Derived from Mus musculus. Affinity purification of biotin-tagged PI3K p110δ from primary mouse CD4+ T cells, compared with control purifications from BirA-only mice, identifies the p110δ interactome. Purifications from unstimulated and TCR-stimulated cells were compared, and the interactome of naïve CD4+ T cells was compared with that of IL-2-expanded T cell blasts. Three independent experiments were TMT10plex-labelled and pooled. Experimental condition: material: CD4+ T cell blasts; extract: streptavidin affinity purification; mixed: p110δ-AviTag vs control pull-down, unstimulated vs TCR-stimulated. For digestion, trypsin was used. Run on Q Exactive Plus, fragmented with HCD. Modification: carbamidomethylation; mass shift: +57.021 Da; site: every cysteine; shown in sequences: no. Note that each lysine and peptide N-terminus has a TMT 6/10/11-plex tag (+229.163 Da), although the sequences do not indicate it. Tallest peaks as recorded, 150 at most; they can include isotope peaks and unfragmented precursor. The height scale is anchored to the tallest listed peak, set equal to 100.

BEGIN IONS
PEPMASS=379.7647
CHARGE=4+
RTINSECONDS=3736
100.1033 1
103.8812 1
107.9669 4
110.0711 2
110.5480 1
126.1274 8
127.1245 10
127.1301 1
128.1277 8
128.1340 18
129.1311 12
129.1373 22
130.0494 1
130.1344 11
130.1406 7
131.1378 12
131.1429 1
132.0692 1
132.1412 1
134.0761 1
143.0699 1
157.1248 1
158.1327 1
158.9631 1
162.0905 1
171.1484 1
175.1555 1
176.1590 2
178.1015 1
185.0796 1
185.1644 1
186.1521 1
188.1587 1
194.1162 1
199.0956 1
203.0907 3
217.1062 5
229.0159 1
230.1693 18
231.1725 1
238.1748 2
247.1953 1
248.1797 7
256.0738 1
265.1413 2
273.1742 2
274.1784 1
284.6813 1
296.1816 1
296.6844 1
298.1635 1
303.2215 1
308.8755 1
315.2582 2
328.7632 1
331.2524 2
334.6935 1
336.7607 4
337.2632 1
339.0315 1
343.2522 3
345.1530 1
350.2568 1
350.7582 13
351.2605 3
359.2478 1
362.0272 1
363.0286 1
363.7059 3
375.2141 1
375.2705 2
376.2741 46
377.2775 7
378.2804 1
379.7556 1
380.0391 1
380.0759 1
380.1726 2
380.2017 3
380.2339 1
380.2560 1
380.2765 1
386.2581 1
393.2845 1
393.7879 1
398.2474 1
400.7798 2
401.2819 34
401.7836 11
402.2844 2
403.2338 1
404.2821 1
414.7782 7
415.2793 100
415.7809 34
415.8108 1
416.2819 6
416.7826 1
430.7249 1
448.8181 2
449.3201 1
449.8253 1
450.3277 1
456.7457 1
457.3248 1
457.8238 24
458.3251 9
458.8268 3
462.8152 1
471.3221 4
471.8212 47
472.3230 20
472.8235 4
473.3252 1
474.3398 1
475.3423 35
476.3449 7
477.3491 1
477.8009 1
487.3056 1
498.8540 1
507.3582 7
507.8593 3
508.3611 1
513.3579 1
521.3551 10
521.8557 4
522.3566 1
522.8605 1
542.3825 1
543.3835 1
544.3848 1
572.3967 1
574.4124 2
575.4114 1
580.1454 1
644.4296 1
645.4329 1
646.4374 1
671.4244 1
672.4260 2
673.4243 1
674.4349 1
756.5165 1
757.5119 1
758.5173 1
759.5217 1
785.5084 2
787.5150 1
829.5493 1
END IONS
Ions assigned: 376.2741 y1 +K, 475.3423 y2 +V, 238.1748 y2++, 574.4124 y3 +V, 343.2522 b1 +I, 350.7582 b2++ +K, 829.5493 b3 +E, 415.2793 b3++, 471.8212 b4++ +L, 521.3551 b5++ +V, 359.2478 y1-NH3, 462.8152 b4-H2O++, 315.2582 a1, 758.5173 p++, 487.3056 KE internal, 230.1693 tag ion, 126.1274 tag reporter, 127.1245 tag reporter, 127.1301 tag reporter, 128.1277 tag reporter, 128.1340 tag reporter, 129.1311 tag reporter, 129.1373 tag reporter, 130.1344 tag reporter, 130.1406 tag reporter, 131.1378 tag reporter, 131.1429 tag reporter, 132.1412 tag reporter 13C, 231.1725 tag ion 13C, 351.2605 b2++ 13C, 377.2775 y1 13C, 378.2804 y1 13C2, 415.7809 b3++ 13C, 416.2819 b3++ 13C2, 416.7826 b3++ 13C3, 472.3230 b4++ 13C, 472.8235 b4++ 13C2, 473.3252 b4++ 13C3, 476.3449 y2 13C, 477.3491 y2 13C2, 521.8557 b5++ 13C, 522.3566 b5++ 13C2, 522.8605 b5++ 13C3, 575.4114 y3 13C
Sequence: IKELVVK
Conf.: 99%
Runners-up: nothing close
Bonds covered: 6 of 6
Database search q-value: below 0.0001
Source protein: ATP-dependent 6-phosphofructokinase, platelet type (Pfkp, Q9WUA3)
Species: Mus musculus
Measured neutral mass: 1515.030 Da
Order taken from the database: none